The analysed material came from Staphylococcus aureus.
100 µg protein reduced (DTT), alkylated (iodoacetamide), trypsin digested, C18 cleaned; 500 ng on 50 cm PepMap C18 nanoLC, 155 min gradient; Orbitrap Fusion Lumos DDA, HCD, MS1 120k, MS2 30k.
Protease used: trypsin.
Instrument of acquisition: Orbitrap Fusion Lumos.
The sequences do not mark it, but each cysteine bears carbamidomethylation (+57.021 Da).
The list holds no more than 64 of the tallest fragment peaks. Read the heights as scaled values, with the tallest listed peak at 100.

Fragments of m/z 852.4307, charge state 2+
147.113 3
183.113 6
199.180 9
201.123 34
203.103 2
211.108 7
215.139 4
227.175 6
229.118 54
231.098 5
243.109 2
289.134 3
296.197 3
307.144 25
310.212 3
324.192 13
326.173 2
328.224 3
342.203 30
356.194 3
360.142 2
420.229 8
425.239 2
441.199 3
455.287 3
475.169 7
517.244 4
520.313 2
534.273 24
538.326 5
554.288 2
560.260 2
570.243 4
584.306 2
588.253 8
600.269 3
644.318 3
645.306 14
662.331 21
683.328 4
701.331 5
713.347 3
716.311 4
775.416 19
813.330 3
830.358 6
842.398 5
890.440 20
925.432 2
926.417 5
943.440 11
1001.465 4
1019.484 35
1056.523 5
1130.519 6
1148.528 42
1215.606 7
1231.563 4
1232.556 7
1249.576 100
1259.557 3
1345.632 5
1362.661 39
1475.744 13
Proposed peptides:
1) EVLLTEEDIQNICK (0.99)
Formula: C72H122N18O27S | Calculated mass: 1702.8448 Da | Error: +1.2 ppm | Share of listed intensity explained: 85% | Bonds covered: 12 of 13 | Organism: Staphylococcus aureus | Residues whose order the peaks leave open: E1-V2
Fragment annotation: 147.113 y_1 | 199.180 internal-LL-CO | 201.123 a_2 | 203.103 internal-TE-CO | 211.108 b_2-H2O | 215.139 internal-LT | 227.175 internal-LL | 229.118 b_2 | 231.098 internal-TE | 243.109 internal-QN | 289.134 y_2-H2O | 307.144 y_2 | 310.212 internal-LLT-H2O | 324.192 b_3-H2O | 328.224 internal-LLT | 342.203 b_3 | 356.194 internal-IQN | 360.142 internal-TEE | 420.229 y_3 | 455.287 b_4 | 475.169 internal-TEED | 517.244 y_4-NH3 | 534.273 y_4 | 538.326 b_5-H2O | 645.306 y_5-NH3 | 662.331 y_5 | 775.416 y_6 | 890.440 y_7 | 1001.465 y_8-H2O | 1019.484 y_8 | 1130.519 y_9-H2O | 1148.528 y_9 | 1231.563 y_10-H2O | 1232.556 y_10-NH3 | 1249.576 y_10 | 1345.632 y_11-NH3 | 1362.661 y_11 | 1475.744 y_12